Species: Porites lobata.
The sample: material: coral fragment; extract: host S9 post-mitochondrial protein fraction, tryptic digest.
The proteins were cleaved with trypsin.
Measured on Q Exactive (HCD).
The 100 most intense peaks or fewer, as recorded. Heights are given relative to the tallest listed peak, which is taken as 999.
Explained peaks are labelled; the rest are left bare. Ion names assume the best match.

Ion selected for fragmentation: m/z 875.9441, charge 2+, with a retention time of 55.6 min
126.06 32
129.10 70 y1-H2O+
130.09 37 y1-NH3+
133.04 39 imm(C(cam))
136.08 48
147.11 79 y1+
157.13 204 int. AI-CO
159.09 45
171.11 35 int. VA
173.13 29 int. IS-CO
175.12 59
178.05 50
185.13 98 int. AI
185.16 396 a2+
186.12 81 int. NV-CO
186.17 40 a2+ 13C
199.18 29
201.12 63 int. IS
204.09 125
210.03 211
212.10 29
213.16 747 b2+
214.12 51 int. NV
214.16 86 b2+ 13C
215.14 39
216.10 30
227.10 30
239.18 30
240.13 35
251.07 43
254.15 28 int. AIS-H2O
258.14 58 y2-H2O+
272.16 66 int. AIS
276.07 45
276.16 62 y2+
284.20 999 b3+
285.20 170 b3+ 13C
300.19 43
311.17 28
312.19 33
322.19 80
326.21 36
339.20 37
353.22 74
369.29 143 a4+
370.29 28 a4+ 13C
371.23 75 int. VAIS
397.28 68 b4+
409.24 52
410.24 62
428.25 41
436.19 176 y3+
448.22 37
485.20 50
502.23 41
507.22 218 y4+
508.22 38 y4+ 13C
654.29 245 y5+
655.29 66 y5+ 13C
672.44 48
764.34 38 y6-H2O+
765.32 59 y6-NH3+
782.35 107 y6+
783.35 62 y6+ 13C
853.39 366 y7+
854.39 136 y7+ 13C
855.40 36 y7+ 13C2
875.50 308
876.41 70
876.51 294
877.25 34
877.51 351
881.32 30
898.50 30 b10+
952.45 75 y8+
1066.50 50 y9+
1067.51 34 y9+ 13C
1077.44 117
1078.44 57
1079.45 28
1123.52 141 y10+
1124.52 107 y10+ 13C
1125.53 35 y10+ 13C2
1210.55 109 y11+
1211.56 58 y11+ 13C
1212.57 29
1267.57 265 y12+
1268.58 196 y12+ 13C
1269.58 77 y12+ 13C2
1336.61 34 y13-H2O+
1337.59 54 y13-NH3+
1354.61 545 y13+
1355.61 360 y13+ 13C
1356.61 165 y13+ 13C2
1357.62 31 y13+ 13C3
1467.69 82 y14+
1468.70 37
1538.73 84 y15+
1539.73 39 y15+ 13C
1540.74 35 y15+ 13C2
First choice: LVAISGSGNVAQFAC[Carbamidomethyl]EK
P(correct): 99%
Not ruled out: none in contention
Modifications: carbamidomethylation on C15
Chemical formula: C75H123N21O25S
Calculated mass: 1749.8720 Da
Mass error: +1.0 ppm
Species: Porites lobata